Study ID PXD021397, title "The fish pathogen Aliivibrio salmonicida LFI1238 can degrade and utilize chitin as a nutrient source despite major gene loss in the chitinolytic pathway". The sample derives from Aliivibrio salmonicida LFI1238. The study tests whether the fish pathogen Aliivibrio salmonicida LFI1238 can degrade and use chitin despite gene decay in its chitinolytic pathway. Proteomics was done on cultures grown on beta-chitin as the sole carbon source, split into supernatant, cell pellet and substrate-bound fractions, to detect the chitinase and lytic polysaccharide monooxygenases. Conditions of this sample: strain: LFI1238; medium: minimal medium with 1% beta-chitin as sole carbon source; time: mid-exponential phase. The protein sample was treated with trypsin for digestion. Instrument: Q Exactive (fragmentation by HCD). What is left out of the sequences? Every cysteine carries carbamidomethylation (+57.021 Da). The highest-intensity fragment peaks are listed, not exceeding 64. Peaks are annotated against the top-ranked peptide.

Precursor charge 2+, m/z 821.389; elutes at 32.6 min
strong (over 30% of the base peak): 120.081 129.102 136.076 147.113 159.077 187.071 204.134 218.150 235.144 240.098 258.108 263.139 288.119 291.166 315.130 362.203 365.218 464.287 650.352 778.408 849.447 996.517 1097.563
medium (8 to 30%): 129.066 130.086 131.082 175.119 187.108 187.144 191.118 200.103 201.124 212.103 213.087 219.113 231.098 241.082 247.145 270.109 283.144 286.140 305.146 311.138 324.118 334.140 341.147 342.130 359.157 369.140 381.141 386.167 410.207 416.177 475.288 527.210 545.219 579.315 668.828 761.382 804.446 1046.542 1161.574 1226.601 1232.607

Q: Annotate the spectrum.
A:
147.113  y1
218.150  y2
365.218  y3
464.287  y4
579.315  y5
650.352  y6
778.408  y7
849.447  y8
996.517  y9
1097.563  y10
1226.601  y11
159.077  b2
288.119  b3
416.177  b4
545.219  b5
129.102  y1-H2O
130.086  y1-NH3
201.124  y2-NH3
761.382  y7-NH3
668.828  y12-H2O 2+
270.109  b3-H2O
527.210  b5-H2O
131.082  a2
187.071  internal GE
191.118  internal FA-CO
200.103  internal AQ
213.087  internal ET-H2O
219.113  internal FA
231.098  internal ET
240.098  internal EQ-H2O
247.145  internal VF
258.108  internal EQ
286.140  internal ADV
315.130  internal GEQ
341.147  internal QET-H2O
359.157  internal QET
386.167  internal AQAD
120.081  imm F

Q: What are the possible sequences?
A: TGEQETFAQADVFAK [99%]
Looks chimeric with: VYFADNQDTLIASGK, 2+, precursor 821.41. Ions: y2 204.134, b2 263.139, y3 291.166, y4 362.203, b3 410.207, y5 475.288, y8 804.446, y10 1046.542, y11 1161.574, y12 1232.607